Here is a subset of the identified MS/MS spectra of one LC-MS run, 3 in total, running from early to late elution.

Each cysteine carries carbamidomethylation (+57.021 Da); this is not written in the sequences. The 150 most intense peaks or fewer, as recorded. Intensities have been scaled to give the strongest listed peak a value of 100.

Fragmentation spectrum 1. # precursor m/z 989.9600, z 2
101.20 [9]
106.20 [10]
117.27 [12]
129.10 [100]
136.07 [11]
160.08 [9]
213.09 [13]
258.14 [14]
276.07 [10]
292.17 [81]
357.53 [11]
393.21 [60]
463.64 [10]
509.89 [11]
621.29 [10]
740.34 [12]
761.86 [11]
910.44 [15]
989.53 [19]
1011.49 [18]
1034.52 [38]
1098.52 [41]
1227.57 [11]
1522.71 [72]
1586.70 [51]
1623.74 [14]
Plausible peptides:
* YKTPDFESTGLYSAM[+15.9949]PR (prob. 0.90)
Peak annotations:
136.07	Y immonium
213.09	PD internal
292.17	b2
393.21	b3
740.34	y6
910.44	y8
1011.49	y9
1034.52	y10-CH4SO
1098.52	y10
1227.57	y11
1522.71	y14-CH4SO
1586.70	y14

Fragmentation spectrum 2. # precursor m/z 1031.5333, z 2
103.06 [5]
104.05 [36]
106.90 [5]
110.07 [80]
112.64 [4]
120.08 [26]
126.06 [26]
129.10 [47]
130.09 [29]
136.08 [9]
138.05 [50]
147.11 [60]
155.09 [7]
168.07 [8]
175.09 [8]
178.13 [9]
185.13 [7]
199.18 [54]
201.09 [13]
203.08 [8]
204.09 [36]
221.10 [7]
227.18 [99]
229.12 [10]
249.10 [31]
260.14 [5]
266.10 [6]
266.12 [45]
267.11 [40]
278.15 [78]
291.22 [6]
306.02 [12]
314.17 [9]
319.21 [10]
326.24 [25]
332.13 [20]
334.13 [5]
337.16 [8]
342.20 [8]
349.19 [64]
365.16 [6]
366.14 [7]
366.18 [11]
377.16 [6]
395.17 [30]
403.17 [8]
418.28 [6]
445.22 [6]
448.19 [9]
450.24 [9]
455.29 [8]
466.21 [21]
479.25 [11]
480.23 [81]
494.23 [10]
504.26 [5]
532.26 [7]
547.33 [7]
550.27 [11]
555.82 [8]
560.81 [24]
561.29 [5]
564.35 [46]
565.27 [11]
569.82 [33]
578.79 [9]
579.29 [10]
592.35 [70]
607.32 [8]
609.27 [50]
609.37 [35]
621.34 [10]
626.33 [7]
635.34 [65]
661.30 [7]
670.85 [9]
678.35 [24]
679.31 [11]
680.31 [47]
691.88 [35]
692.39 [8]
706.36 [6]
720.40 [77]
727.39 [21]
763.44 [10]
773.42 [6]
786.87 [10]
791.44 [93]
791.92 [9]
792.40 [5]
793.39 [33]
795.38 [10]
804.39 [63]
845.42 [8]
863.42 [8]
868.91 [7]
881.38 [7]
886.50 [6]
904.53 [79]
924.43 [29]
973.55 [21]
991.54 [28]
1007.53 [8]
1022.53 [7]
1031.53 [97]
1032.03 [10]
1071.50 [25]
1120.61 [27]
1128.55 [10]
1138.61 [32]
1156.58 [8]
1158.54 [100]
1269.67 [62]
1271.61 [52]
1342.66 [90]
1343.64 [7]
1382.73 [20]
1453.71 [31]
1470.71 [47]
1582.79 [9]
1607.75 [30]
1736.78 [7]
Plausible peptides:
* LLVEHQAISFMLAEMAMK (prob. 0.99)
Peak annotations:
104.05	M immonium
110.07	H immonium
120.08	F immonium
129.10	y1-H2O
130.09	y1-NH3
147.11	y1
175.09	MA-CO internal
185.13	AI internal
199.18	a2
201.09	AE internal
203.08	MA internal
227.18	b2
229.12	VE internal
249.10	EH-H2O internal
260.14	y2-H2O
266.12	HQ internal
267.11	EH internal
278.15	y2
314.17	LAE internal
326.24	b3
332.13	AEM internal
334.13	MAM internal
337.16	HQA internal
342.20	LVE internal
349.19	y3
377.16	EHQ-H2O internal
395.17	EHQ internal
450.24	HQAI internal
455.29	b4
466.21	EHQA internal
480.23	y4
494.23	VEHQ internal
560.81	b10-H2O²⁺
564.35	a5
569.82	b10²⁺
592.35	b5
609.27	y5
626.33	b11-H2O²⁺
635.34	b11²⁺
680.31	y6
691.88	b12²⁺
720.40	b6
727.39	b13²⁺
763.44	a7
773.42	b7-H2O
791.44	b7
791.92	b14²⁺
793.39	y7
795.38	y14-H2O²⁺
804.39	y14²⁺
868.91	y15²⁺
886.50	b8-H2O
904.53	b8
924.43	y8
973.55	b9-H2O
991.54	b9
1022.53	parent-H2O²⁺
1031.53	parent²⁺
1032.03	parent²⁺ isotope
1071.50	y9
1120.61	b10-H2O
1138.61	b10
1158.54	y10
1269.67	b11
1271.61	y11
1342.66	y12
1382.73	b12
1453.71	y13-NH3
1470.71	y13
1607.75	y14
1736.78	y15

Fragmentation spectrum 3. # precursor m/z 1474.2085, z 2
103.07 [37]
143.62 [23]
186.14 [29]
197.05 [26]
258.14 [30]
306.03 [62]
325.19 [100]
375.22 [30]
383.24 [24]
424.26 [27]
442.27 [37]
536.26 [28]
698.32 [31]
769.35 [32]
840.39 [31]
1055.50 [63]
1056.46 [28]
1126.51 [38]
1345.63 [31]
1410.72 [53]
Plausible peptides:
* AGLTVSDVDIFEINEAFASQAAYCVEK (prob. 0.90)
Peak annotations:
258.14	y2-H2O
325.19	b4-H2O
375.22	y3
424.26	b5-H2O
442.27	b5
698.32	y5
769.35	y6
840.39	y7
1126.51	y10

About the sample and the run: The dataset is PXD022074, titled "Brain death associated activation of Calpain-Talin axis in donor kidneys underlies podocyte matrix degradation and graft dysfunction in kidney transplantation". Sample: Homo sapiens. Recorded for this sample: run type: fraction series; material: kidney cortex biopsy, pooled; fraction: gel slice 15. The protein sample was treated with trypsin for digestion. The mass spectrometer used for acquisition was Q Exactive HF.